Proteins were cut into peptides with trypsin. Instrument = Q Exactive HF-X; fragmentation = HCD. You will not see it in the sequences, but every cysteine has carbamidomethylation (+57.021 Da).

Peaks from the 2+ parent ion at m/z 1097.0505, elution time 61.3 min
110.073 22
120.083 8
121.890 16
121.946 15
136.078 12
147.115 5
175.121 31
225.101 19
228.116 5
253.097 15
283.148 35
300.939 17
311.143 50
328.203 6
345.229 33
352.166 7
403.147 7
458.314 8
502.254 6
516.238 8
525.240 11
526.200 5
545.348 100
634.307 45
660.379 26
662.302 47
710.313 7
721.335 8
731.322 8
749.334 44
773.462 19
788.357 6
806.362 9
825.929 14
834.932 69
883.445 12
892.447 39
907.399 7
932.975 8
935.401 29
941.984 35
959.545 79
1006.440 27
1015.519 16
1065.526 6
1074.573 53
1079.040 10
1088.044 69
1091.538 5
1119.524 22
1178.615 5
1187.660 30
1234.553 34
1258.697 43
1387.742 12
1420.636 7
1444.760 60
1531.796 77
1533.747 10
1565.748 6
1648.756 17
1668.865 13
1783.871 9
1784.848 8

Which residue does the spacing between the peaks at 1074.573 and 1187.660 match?
Here the gap is 113.087, a match for leucine or isoleucine (L/I) with its residue mass of 113.084.

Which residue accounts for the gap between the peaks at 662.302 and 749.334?
The residue matching the gap of 87.032 is serine (S), residue mass 87.032.

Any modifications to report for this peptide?
No.

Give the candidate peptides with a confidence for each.
  YFVDHSGEAIDWLDSIGIR, probability 0.99

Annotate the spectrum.
H immonium (110.07); F immonium (120.08); Y immonium (136.08); y(1)+ (175.12); internal HS (225.10); internal DH (253.10); a(2)+ (283.15); b(2)+ (311.14); y(3)-NH3+ (328.20); y(3)+ (345.23); internal VDH (352.17); y(4)+ (458.31); b(4)+ (525.24); y(5)+ (545.35); a(5)+ (634.31); y(6)+ (660.38); b(5)+ (662.30); b(6)-H2O+ (731.32); b(6)+ (749.33); y(7)+ (773.46); b(7)+ (806.36); y(15)-H2O++ (825.93); y(15)++ (834.93); y(16)-H2O++ (883.45); y(16)++ (892.45); y(17)-H2O++ (932.98); b(8)+ (935.40); y(17)++ (941.98); y(8)+ (959.55); b(9)+ (1006.44); y(18)++ (1015.52); y(9)+ (1074.57); p-H2O++ (1088.04); a(10)+ (1091.54); b(10)+ (1119.52); y(10)+ (1187.66); b(11)+ (1234.55); y(11)+ (1258.70); y(12)+ (1387.74); b(12)+ (1420.64); y(13)+ (1444.76); y(14)+ (1531.80); b(14)+ (1648.76); y(15)+ (1668.87); y(16)+ (1783.87)

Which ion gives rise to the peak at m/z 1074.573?
The ion observed at m/z 1074.573 is y(9)+. It represents the last 9 residues (DWLDSIGIR), charge 1+.

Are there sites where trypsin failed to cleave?
None were missed.

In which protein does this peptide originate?
Flavocytochrome c (CKN69_03050, A0A5F0MG62, Carnobacterium divergens), residues 147 to 165 (not unique: other genes encoding it, 1).